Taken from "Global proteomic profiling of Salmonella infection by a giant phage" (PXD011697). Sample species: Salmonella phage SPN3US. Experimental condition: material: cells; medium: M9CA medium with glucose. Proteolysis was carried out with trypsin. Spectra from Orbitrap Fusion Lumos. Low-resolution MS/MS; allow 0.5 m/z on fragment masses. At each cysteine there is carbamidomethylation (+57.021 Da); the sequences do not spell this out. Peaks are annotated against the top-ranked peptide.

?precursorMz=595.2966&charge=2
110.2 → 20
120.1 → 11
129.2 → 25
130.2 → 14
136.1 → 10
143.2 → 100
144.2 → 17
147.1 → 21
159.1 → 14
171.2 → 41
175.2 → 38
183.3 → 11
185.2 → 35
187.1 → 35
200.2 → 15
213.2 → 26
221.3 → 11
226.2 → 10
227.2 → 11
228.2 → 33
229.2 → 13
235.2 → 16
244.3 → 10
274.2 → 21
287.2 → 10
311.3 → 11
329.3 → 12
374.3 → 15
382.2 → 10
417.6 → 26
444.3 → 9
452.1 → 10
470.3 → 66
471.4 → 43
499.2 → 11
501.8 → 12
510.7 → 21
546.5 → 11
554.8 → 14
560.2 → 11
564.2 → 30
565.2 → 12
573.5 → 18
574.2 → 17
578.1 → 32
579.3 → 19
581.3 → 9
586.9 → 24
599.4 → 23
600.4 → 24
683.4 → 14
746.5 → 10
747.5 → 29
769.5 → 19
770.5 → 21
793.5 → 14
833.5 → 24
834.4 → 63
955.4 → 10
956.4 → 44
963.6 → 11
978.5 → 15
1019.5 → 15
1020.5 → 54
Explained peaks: 175.2 (y1); 274.2 (y2); 470.3 (y4); 599.4 (y5); 746.5 (y6); 833.5 (y7); 1019.5 (y9); 171.2 (b2); 228.2 (b3); 444.3 (b5); 143.2 (a2); 200.2 (a3); 329.3 (a4)
Potential peptides:
* GLGESM[Oxidation]EPVVR (99%)
Modifications: oxidation on M6
Chemical formula: C49H84N14O18S
Calculated monoisotopic mass: 1188.5809 Da
Share of listed intensity explained: 29%
Backbone bonds with an ion: 8 of 10
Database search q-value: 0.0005